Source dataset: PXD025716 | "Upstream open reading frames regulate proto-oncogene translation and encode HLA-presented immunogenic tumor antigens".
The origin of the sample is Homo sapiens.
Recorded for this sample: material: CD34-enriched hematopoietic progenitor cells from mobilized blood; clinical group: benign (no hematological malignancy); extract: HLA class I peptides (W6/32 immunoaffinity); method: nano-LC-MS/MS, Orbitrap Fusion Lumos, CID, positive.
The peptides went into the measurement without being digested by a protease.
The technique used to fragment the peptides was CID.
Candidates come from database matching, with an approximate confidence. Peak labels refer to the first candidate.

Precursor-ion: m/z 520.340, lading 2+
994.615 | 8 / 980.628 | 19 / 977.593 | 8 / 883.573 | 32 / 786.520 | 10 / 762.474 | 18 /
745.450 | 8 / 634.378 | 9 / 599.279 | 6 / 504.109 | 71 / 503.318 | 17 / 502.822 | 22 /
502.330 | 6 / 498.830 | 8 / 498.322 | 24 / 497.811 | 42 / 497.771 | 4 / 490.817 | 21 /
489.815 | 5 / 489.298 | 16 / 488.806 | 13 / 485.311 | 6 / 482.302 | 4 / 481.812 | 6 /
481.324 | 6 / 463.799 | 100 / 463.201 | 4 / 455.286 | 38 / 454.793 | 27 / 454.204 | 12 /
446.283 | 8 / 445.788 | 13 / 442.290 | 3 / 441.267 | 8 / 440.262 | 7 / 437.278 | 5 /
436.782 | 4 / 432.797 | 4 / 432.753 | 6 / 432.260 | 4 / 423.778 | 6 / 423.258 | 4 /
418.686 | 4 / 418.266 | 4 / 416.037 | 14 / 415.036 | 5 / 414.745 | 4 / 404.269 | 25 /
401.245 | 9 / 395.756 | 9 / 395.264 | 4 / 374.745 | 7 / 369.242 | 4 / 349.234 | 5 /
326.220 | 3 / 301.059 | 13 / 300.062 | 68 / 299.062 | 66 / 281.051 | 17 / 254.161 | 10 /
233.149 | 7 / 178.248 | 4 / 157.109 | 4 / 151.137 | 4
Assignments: 254.161 (b2), 349.234 (b3-H2O), 418.266 (y4), 442.290 (y8(2+)), 786.520 (y7), 883.573 (y8)
Sequences that fit:
1. RPLRVVATK: 0.80
2. RPLRGLLKS: 0.10
Observed mass: 1038.665 Da